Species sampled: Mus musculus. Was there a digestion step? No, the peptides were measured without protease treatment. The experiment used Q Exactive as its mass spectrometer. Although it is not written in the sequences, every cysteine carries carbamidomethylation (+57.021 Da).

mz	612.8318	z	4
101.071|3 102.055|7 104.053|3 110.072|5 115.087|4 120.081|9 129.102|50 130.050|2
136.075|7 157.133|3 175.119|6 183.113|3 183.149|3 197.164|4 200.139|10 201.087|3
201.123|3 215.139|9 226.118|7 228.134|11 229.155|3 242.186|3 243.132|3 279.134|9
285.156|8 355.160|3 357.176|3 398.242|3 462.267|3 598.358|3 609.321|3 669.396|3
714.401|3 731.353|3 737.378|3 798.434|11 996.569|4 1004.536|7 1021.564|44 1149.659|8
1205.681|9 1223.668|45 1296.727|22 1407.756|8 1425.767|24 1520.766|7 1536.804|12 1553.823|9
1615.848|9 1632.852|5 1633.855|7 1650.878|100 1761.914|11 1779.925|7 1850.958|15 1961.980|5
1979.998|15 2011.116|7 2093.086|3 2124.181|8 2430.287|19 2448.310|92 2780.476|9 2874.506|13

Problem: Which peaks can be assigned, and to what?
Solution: 101.071 -> Imm-Q, 102.055 -> Imm-E, 110.072 -> Imm-H, 120.081 -> Imm-F, 175.119 -> y1+, 200.139 -> internal IN-CO, 201.087 -> internal EA, 215.139 -> internal LE-CO, 226.118 -> internal PQ, 228.134 -> internal IN, 242.186 -> b2+, 243.132 -> internal LE, 355.160 -> internal EPQ, 357.176 -> internal NLE, 598.358 -> b5+, 669.396 -> b6+, 737.378 -> y6-NH3+, 798.434 -> b7+, 1004.536 -> y9-NH3+, 1021.564 -> y9+, 1149.659 -> y10+, 1296.727 -> y11+, 1407.756 -> y12-H2O+, 1425.767 -> y12+, 1536.804 -> y13-NH3+, 1553.823 -> y13+, 1633.855 -> y14-NH3+, 1650.878 -> y14+, 1761.914 -> y15-H2O+, 1779.925 -> y15+, 1850.958 -> y16+, 1961.980 -> y17-H2O+, 1979.998 -> y17+, 2093.086 -> y18+, 2448.310 -> precursor+

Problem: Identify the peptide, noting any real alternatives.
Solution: KINLEAEPQEFKPIGTAHNRR [very high]

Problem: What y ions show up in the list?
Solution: y1, y9, y10, y11, y12, y13, y14, y15, y16, y17 and y18.

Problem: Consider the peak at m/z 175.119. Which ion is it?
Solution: The signal at m/z 175.119 is annotated y1+: the last residue (R), charge 1+.

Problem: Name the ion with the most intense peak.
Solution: The peak at m/z 1650.878 belongs to y14+, i.e. the last 14 residues (PQEFKPIGTAHNRR), charge 1+.

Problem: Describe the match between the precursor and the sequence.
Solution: The m/z calculates to 612.8331, so the error is -2.1 ppm.